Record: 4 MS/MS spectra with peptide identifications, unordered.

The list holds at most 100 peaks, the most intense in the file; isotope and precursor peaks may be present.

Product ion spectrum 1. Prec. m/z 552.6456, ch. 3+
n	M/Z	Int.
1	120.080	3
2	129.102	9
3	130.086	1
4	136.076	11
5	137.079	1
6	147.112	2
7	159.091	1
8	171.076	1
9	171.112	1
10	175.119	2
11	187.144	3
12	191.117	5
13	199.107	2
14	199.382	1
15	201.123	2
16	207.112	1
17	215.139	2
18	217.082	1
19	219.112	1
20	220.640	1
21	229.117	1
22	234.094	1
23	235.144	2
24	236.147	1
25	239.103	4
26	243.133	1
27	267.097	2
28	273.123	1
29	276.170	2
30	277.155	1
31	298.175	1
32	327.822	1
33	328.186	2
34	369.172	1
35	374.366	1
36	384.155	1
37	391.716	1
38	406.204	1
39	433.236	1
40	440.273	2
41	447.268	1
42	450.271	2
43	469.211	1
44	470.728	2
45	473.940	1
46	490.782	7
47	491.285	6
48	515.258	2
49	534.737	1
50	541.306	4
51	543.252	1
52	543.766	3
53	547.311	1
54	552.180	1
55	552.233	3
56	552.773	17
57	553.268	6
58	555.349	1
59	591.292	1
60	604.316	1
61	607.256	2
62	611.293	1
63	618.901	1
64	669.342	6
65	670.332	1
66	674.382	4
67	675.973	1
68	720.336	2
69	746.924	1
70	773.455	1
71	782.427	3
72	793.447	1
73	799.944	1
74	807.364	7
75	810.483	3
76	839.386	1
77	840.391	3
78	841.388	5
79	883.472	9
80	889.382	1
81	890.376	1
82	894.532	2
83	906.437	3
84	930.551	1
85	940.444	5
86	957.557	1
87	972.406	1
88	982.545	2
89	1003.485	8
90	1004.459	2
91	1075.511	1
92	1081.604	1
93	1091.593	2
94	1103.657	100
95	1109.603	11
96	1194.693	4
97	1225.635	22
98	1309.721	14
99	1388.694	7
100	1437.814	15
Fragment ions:
mz,ion
120.080,imm F
175.119,y1
191.117,a2
219.112,b2
220.640,y3++
328.186,int DIV
391.716,y6++
433.236,y7-H2O++
440.273,y3
541.306,y9++
669.342,y5
674.382,b6
773.455,b7
782.427,y6
883.472,y7
982.545,y8
1081.604,y9
1194.693,y10
1309.721,y11
1437.814,y12
ID: AFKDIVVTINDHKR, 99%
Elemental formula: C74H122N22O21; Precursor mass error: -0.3 ppm

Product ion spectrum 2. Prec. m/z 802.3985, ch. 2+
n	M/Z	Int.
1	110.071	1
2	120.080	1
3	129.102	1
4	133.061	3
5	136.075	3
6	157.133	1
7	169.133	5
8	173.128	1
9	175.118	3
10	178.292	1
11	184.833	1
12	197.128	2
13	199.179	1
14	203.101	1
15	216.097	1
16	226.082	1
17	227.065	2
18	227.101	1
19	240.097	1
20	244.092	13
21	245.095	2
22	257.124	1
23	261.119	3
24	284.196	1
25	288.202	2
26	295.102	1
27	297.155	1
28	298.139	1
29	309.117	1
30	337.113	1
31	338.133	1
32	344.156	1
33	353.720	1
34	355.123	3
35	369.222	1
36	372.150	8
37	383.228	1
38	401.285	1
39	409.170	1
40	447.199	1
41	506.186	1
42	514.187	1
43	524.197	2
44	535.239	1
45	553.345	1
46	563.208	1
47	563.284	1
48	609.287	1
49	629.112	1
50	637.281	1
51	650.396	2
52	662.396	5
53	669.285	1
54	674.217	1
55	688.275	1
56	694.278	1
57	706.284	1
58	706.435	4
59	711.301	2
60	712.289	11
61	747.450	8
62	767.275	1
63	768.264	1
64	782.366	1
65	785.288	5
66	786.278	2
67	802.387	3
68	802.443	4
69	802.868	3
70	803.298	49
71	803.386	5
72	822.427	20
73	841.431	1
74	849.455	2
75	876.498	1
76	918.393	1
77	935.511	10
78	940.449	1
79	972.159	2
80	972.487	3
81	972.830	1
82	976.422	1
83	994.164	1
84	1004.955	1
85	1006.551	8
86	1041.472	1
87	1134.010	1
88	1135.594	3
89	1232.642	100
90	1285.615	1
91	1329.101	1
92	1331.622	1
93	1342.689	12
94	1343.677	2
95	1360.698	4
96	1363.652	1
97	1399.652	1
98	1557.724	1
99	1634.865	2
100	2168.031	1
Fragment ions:
mz,ion
120.080,imm F
175.118,y1
216.097,a2
226.082,b2-H2O
227.065,b2-NH3
227.101,int PE
244.092,b2
245.095,b2 iso1
257.124,int QQ
288.202,y2
298.139,int PEA
344.156,a3
355.123,b3-NH3
372.150,b3
401.285,y3
662.396,y6
669.285,b6
782.366,b7
822.427,y7
935.511,y8
1006.551,y9
1135.594,y10
1232.642,y11
1342.689,y12-H2O
1360.698,y12
ID: DQQPEAIC[Carbamidomethyl]GGFLIR, 99%
Elemental formula: C69H110N20O22S; Precursor mass error: +0.0 ppm

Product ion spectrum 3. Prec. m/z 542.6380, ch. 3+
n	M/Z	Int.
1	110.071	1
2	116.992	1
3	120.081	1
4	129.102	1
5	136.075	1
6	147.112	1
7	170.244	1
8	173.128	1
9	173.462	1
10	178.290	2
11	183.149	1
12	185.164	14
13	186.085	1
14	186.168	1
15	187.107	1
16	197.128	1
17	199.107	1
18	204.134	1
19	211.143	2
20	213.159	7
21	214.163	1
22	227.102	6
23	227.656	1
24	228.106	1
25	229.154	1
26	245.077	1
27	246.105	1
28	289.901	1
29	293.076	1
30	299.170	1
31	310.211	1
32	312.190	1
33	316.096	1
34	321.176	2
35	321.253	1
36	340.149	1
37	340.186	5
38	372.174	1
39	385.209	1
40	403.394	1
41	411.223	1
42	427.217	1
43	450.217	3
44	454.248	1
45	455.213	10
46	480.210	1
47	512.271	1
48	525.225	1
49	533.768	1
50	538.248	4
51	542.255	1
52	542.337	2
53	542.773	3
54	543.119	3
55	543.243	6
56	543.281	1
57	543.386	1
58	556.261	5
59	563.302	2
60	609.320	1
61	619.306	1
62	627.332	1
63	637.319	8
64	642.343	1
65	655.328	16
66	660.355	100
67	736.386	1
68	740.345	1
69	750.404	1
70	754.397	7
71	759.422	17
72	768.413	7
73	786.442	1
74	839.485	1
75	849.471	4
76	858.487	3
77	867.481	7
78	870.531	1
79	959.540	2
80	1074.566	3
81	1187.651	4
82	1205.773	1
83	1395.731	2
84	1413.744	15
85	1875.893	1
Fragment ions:
mz,ion
129.102,y1-H2O
147.112,y1
183.149,int PL-CO
185.164,a2
186.168,a2 iso1
197.128,int VP
199.107,int PE-CO
211.143,int PL
213.159,b2
214.163,b2 iso1
227.102,int PE
228.106,int PE iso1
310.211,b3
321.176,y3
340.186,int PEL
427.217,int PLES
450.217,y4
455.213,int PELD
556.261,int PELDT
563.302,y5
642.343,y6-H2O
655.328,int PELDTV
660.355,y6
750.404,b7-H2O
759.422,y7
768.413,b7
839.485,a8
849.471,b8-H2O
858.487,y8
867.481,b8
959.540,y9
1074.566,y10
1187.651,y11
1395.731,y13-H2O
1413.744,y13
ID: LVPELDTVVPLESSK, 99%
Elemental formula: C73H124N16O25; Precursor mass error: -0.1 ppm

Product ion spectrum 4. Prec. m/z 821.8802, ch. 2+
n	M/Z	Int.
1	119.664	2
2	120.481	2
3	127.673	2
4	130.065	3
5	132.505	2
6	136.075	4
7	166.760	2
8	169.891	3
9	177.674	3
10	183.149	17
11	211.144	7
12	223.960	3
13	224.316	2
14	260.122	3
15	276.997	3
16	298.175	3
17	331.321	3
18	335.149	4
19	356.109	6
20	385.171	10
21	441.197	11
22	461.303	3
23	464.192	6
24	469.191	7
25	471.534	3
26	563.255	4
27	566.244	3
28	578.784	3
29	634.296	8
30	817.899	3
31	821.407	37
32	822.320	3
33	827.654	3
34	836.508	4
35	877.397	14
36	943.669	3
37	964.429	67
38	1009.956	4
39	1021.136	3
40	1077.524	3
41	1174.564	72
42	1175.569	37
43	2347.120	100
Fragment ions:
mz,ion
183.149,int IP-CO
211.144,int IP
298.175,int PIS
335.149,y2
356.109,b3
441.197,a4
464.192,y3
469.191,b4
563.255,y4
566.244,b5
578.784,y10-H2O++
634.296,y5
877.397,y7
964.429,y8
1174.564,y10
1175.569,y10 iso1
ID: [Gln->pyro-Glu]-QEDIPISGWAVEC[Carbamidomethyl]R, 99%
Elemental formula: C71H107N19O24S; Precursor mass error: +0.1 ppm

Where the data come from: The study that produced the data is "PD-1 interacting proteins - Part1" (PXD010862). This sample is of Mus musculus origin. Digestion protease: trypsin. Instrument of acquisition: Orbitrap Fusion Lumos. Peaks come from MaxQuant's processed lists, in which most multiply charged fragments are given as 1+.